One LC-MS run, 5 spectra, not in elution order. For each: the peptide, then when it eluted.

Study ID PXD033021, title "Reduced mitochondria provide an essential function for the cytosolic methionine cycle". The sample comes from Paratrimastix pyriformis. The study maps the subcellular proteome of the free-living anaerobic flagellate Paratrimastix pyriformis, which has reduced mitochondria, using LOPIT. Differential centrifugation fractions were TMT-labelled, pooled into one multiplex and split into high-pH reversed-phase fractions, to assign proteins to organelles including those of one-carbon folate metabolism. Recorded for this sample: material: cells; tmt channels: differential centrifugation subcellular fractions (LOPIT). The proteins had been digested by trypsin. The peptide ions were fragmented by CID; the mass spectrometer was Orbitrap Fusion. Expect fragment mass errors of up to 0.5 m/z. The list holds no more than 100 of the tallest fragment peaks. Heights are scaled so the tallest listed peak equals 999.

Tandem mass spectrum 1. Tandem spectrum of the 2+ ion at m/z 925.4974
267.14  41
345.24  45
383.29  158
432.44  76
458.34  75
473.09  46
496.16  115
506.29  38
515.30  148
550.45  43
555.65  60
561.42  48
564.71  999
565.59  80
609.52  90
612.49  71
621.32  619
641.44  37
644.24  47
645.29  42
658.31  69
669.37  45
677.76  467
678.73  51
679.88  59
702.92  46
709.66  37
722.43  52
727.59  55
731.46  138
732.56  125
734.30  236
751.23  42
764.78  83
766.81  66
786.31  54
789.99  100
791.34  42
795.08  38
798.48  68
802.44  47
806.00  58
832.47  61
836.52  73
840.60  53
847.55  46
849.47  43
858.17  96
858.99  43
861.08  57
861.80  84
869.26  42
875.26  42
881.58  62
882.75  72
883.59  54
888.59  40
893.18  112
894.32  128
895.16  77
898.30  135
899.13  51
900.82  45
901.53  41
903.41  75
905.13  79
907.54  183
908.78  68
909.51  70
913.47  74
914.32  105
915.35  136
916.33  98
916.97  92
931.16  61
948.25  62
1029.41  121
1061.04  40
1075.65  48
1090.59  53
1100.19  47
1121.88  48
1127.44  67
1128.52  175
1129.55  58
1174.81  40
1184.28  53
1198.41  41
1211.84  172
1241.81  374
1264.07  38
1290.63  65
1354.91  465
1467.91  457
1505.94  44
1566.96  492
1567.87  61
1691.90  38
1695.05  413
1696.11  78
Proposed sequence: (tmt)-DSPEQENVLLIVQH [almost certain]
Labelled peaks: 383.29: y3, 496.16: y4, 609.52: y5, 722.43: y6, 1505.94: y13, 345.24: b1, 432.44: b2, 658.31: b4, 915.35: b6, 1029.41: b7, 1128.52: b8, 1241.81: b9, 1354.91: b10, 1467.91: b11, 1566.96: b12, 1695.05: b13, 267.14: y2-NH3, 1174.81: y10-H2O, 898.30: b6-NH3, 899.13: b6-NH3 M+1, 916.33: b6 M+1, 1129.55: b8 M+1, 1567.87: b12 M+1, 1696.11: b13 M+1
tR = 112.8 min

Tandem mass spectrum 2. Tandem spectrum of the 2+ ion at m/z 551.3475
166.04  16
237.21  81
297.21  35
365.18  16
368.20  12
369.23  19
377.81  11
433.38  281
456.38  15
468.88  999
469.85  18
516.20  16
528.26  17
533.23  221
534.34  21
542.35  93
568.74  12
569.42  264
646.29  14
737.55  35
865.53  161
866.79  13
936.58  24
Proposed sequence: (tmt)-LLLPAQAF [almost certain]
Labelled peaks: 166.04: y1, 237.21: y2, 365.18: y3, 533.23: y5, 569.42: b3, 737.55: b5, 865.53: b6, 936.58: b7, 542.35: prec-H2O 2+, 534.34: y5 M+1
tR = 155.5 min

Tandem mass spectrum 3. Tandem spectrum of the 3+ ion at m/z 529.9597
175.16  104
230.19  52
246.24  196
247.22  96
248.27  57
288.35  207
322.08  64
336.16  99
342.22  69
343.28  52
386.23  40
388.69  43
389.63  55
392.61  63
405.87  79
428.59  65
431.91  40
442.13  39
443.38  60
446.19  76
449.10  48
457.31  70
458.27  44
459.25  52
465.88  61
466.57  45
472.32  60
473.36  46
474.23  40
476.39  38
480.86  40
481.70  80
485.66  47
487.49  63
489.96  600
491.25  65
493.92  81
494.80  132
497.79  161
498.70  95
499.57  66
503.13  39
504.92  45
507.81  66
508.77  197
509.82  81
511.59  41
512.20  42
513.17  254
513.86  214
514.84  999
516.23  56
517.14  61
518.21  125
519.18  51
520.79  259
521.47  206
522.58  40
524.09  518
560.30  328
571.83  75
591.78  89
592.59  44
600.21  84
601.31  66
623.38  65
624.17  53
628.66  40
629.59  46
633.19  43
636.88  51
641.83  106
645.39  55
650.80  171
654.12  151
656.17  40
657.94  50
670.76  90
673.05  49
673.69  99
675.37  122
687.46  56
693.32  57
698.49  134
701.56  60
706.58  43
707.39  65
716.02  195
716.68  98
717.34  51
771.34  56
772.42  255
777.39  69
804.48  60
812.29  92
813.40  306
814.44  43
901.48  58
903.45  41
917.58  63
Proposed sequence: (tmt)-RVGEIEDNGTIR [almost certain]
Labelled peaks: 175.16: y1, 288.35: y2, 560.30: y5, 675.37: y6, 804.48: y7, 917.58: y8, 386.23: b1, 336.16: b4 2+, 514.84: b7 2+, 600.21: b9 2+, 650.80: b10 2+, 641.83: b10-H2O 2+, 698.49: b11-H2O 2+
tR = 54.9 min

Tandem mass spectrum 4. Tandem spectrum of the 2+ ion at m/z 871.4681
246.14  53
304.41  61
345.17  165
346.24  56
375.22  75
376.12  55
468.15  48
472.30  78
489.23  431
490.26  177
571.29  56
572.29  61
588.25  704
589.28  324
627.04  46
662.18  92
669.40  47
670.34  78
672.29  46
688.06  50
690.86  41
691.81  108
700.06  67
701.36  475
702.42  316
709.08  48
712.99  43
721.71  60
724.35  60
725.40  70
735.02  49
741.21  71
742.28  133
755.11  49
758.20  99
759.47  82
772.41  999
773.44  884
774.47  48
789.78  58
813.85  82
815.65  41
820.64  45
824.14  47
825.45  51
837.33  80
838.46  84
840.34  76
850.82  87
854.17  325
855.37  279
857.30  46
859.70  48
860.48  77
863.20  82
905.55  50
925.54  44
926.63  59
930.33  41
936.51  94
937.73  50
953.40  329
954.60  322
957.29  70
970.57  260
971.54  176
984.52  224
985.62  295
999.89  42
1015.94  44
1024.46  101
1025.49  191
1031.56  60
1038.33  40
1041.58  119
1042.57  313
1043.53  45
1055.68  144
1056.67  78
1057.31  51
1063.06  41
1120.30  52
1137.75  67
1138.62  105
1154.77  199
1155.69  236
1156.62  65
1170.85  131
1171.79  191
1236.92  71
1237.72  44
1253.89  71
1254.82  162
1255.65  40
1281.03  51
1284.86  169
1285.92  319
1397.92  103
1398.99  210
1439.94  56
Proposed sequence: MNVLNDALVAIVNAER [almost certain]
Labelled peaks: 375.22: y3, 489.23: y4, 588.25: y5, 701.36: y6, 772.41: y7, 984.52: y9, 1055.68: y10, 1284.86: y12, 1397.92: y13, 246.14: b2, 345.17: b3, 572.29: b5, 758.20: b7, 970.57: b9, 1041.58: b10, 472.30: y4-NH3, 571.29: y5-NH3, 669.40: b6-H2O, 670.34: b6-NH3, 1024.46: b10-NH3, 490.26: y4 M+1, 589.28: y5 M+1, 971.54: b9 M+1, 1056.67: y10 M+1
tR = 150.5 min

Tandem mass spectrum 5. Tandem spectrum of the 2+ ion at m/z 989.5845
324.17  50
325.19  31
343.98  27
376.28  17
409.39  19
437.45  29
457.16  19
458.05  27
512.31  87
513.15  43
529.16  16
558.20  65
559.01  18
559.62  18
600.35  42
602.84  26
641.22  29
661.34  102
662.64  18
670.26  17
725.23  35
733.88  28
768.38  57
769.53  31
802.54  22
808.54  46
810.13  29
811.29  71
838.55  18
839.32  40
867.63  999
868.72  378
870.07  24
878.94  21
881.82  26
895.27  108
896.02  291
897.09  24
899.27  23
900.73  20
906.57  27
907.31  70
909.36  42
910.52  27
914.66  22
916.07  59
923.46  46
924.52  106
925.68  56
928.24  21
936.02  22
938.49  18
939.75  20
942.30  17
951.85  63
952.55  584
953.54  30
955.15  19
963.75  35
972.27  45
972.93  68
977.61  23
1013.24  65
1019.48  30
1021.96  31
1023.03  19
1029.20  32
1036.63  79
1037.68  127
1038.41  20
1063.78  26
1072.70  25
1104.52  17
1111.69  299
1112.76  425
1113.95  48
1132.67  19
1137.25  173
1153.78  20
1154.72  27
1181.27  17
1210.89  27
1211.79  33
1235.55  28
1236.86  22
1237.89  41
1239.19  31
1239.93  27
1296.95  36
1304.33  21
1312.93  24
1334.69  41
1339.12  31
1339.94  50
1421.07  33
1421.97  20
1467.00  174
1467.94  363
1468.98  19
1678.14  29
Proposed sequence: (tmt)-NITPLVPSWTQPIIIG [almost certain]
Labelled peaks: 512.31: y5, 1111.69: y10, 768.38: b5, 867.63: b6, 1237.89: b9, 1467.00: b11, 769.53: b5 M+1, 868.72: b6 M+1
tR = 179.7 min